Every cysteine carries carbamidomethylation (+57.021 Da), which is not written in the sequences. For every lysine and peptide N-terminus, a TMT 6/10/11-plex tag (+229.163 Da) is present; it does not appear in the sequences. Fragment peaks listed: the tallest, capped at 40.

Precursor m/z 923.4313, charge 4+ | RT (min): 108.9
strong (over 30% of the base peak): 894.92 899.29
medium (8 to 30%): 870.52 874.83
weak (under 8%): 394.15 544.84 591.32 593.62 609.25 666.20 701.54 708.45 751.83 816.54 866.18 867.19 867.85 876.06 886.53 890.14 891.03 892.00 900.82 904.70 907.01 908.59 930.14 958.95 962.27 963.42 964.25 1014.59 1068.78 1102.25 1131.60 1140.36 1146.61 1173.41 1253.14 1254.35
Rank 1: KAEGATLSNATGAVESTSQAGDRGS[+79.9663]VSS[+79.9663]YDR
Probability correct: 0.25
Competing matches: KAEGATLSNATGAVESTSQAGDRGS[+79.9663]VS[+79.9663]SYDR (0.25); KAEGATLSNATGAVESTSQAGDRGSVS[+79.9663]S[+79.9663]YDR (0.15); KAEGATLSNATGAVESTSQAGDRGSVSS[+79.9663]Y[+79.9663]DR (0.05)
Localization is not certain.
Neutral mass: 3689.696 Da
Assignments, assuming the first: b10^2 701.54, b19^2 1131.60, b22^2 1253.14, y5-H3PO4 609.25, y9-H3PO4^2 544.84, y16-H3PO4^2 867.85, precursor-H3PO4^4 899.29

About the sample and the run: Sample from Mus musculus. Sample conditions: material: striatum; treatment: L-DOPA; extract: phosphopeptide enrichment (Fe-NTA). Protease used: trypsin. Instrument and fragmentation method: Orbitrap Fusion, CID. Fragments were measured at unit resolution, so match them within 0.5 m/z.